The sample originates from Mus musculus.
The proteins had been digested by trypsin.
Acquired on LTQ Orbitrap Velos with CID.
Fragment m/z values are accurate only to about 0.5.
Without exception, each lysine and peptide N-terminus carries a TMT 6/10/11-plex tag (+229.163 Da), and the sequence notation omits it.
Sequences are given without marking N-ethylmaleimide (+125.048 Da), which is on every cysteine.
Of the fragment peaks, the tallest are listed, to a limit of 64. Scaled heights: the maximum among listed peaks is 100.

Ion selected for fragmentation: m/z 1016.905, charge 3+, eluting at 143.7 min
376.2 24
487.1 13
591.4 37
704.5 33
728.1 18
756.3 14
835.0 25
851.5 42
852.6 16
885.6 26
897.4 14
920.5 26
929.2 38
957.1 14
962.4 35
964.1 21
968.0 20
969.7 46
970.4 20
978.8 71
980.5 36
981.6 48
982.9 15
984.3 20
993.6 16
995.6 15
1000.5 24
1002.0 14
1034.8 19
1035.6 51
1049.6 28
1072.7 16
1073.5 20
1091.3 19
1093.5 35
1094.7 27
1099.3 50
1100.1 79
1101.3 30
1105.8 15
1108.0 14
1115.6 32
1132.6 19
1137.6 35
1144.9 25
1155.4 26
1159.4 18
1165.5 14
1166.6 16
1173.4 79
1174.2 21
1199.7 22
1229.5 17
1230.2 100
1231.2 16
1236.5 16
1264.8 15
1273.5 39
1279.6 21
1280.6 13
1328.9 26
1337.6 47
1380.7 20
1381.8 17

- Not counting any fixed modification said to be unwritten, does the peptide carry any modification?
  No, none to report.

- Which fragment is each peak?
  376.2 -> y1, 591.4 -> y3, 704.5 -> y4, 851.5 -> y5, 980.5 -> y6, 1093.5 -> y7, 1279.6 -> y9, 1380.7 -> y10, 968.0 -> y16^2, 1115.6 -> b8, 835.0 -> b14^2, 885.6 -> b15^2, 929.2 -> b16^2, 978.8 -> b17^2, 1035.6 -> b18^2, 1099.3 -> b19^2, 1173.4 -> b20^2, 1273.5 -> b22^2, 1337.6 -> b23^2, 969.7 -> b17-18^2, 852.6 -> y5+i, 1280.6 -> y9+i, 1381.8 -> y10+i

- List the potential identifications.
  RGELLGEMPIQGSATSVLEFLSQK
Assignment confidence: very strong, 99%